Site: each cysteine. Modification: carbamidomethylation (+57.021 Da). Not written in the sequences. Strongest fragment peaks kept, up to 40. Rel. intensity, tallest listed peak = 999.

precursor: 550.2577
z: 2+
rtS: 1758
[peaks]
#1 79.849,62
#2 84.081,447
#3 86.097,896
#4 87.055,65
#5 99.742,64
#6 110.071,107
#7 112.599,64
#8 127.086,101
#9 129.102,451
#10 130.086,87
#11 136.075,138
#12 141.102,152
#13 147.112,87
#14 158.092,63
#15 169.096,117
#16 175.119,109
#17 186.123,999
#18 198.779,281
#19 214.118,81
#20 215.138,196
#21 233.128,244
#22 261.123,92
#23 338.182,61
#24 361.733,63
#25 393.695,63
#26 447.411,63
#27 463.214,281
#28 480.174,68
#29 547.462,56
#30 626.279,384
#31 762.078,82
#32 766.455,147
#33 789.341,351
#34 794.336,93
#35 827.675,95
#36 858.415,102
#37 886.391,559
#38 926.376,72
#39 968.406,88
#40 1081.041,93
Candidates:
1) NVPYYSNDK - 99%
Modified residues: none
Calculated mass: 1098.4982 Da
Error: +2.4 ppm
Intensity explained: 52%
Species: Schistosoma mansoni
Stretches of unproven order: N1-V2, S6-D8
Fragment matches: y1 at 147.11, y4 at 463.21, y5 at 626.28, y6 at 789.34, y7 at 886.39, b2 at 214.12, y1-H2O at 129.10, y1-NH3 at 130.09, a1 at 87.06, a2 at 186.12, int YSND at 480.17, imm. K-NH3 at 84.08, imm. Y at 136.08

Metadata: The sample was prepared from Schistosoma mansoni. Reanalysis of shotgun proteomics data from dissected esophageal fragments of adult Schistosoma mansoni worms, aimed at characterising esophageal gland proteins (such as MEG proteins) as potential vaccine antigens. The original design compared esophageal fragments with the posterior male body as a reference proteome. The sample: material: esophageal fragment of adult worm; time: adult, 45 days after mouse infection. Proteolysis: trypsin. Tandem mass spectra were obtained on Q Exactive HF.